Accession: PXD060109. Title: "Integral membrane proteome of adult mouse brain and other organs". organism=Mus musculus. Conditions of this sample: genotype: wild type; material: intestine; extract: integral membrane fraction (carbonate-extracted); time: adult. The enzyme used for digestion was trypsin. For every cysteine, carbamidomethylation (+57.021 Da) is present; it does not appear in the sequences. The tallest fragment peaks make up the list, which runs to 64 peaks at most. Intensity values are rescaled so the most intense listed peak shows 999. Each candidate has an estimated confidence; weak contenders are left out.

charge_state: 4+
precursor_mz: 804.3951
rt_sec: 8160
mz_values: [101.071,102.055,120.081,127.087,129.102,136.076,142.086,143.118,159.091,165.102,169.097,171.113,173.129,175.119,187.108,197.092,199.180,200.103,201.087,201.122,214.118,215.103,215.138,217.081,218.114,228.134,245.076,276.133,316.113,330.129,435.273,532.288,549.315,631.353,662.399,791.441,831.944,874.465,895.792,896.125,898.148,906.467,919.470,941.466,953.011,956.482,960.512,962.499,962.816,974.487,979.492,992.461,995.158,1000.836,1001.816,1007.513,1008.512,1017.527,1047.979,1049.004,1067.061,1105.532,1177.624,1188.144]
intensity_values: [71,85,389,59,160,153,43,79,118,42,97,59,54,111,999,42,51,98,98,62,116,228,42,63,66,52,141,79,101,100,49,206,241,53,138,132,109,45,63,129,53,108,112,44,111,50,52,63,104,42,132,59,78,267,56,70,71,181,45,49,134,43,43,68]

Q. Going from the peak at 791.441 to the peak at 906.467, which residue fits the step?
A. A difference of 115.026 is observed; it matches aspartate (D), residue mass 115.027.

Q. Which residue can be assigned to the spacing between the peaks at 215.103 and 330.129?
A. With a residue mass of 115.027, aspartate (D) matches the gap of 115.026.

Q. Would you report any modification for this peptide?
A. Yes, specifically oxidation on M7.

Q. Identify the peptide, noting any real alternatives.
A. DVDEAYM[+15.9949]NKVELESRLEGLTDEINFLR
Chance of being right: 0.99

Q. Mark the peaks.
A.
mz,ion
102.055,Imm-E
120.081,Imm-F
136.076,Imm-Y
143.118,GL-CO internal
171.113,GL internal
175.119,y1
187.108,a2
197.092,b2-H2O
201.087,EA internal
215.103,b2
215.138,LT internal
217.081,ES internal
228.134,IN internal
245.076,DE internal
316.113,DEA internal
330.129,b3
435.273,y3
532.288,y4-NH3
549.315,y4
662.399,y5
791.441,y6
831.944,y14²⁺
895.792,y22³⁺
896.125,y22³⁺ isotope
906.467,y7
919.470,y23³⁺
953.011,y16²⁺
1000.836,y25³⁺
1007.513,y8
1008.512,y17-H2O²⁺
1017.527,y17²⁺
1047.979,b18²⁺
1067.061,y18²⁺
1177.624,y10
1188.144,y20²⁺

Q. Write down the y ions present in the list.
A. y1, y3, y4, y5, y6, y7, y8, y10, y14, y16, y17, y18, y20, y22, y23 and y25.

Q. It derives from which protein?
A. Keratin, type II cytoskeletal 8 (Krt8, P11679), residues 205 to 231.

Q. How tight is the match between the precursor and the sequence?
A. The deviation from the calculated m/z of 804.3948 is +0.4 ppm.